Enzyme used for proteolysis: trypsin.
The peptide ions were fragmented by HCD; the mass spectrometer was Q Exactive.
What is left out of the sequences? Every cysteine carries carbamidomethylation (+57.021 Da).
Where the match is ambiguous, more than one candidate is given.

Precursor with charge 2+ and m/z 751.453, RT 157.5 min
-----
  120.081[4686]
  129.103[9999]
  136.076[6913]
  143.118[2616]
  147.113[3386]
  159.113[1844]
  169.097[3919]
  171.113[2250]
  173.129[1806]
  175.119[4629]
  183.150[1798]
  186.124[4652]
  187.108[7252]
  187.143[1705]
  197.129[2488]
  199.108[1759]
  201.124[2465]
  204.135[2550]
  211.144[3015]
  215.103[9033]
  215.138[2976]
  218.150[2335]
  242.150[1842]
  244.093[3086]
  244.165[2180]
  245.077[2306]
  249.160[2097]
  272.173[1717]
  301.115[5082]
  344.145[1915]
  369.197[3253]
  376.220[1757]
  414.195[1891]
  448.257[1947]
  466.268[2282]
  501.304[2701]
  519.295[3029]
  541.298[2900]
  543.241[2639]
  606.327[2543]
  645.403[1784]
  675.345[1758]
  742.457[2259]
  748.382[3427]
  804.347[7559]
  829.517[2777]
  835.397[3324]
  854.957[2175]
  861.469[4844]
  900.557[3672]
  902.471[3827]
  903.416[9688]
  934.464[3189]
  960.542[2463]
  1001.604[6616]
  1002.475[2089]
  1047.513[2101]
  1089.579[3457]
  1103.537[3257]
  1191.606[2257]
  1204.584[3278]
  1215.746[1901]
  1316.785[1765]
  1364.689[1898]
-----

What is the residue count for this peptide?
15 residues.

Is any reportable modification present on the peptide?
No reportable modification.

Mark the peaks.
147.113 (y1) | 218.150 (y2) | 645.403 (y6) | 829.517 (y8) | 900.557 (y9) | 1001.604 (y10) | 1215.746 (y12) | 1316.785 (y13) | 186.124 (b2) | 501.304 (b5) | 129.103 (y1-H2O) | 201.124 (y2-NH3) | 169.097 (b2-NH3) | 742.457 (p-H2O^2)

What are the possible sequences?
GKTTLTAAITNVLAK
Est. probability: 0.99

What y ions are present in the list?
y1, y2, y6, y8, y9, y10, y12 and y13.

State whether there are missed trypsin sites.
The chain stayed uncut after K2, which makes 1.